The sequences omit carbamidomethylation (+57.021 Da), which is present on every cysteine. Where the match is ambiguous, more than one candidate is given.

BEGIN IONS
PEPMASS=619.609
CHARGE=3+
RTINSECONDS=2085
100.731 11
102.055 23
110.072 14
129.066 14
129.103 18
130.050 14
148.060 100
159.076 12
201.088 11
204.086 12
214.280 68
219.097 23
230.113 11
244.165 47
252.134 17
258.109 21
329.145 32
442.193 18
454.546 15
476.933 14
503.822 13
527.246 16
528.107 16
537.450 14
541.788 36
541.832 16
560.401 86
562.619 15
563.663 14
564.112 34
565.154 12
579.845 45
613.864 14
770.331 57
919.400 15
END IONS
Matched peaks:
mz,ion
148.060,y1 +E
219.097,y2 +A
919.400,y9
129.066,b2 +AG
258.109,b3 +E
329.145,b4 +A
527.246,b6 +PT
770.331,b8 +EN
130.050,y1-H2O
201.088,y2-H2O
230.113,a3
442.193,int. PTEN
102.055,imm(E)
Ranking:
#1 AGEAPTENPAPATEQSSAE 0.90
Backbone bonds with an ion: 8 of 18 | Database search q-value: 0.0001 | From protein: Y-box-binding protein 3 (Ybx3, Q9JKB3) | Position in protein: 343-361 | Observed mass: 1855.805 Da | Order not shown by the fragments: A1-G2, P5-T6, E7-N8, P9-A10, P11-S17

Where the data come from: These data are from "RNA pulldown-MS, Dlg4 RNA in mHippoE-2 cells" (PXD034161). The sample was obtained from Mus musculus. The protein sample was treated with trypsin for digestion. Spectra were acquired on Q Exactive HF.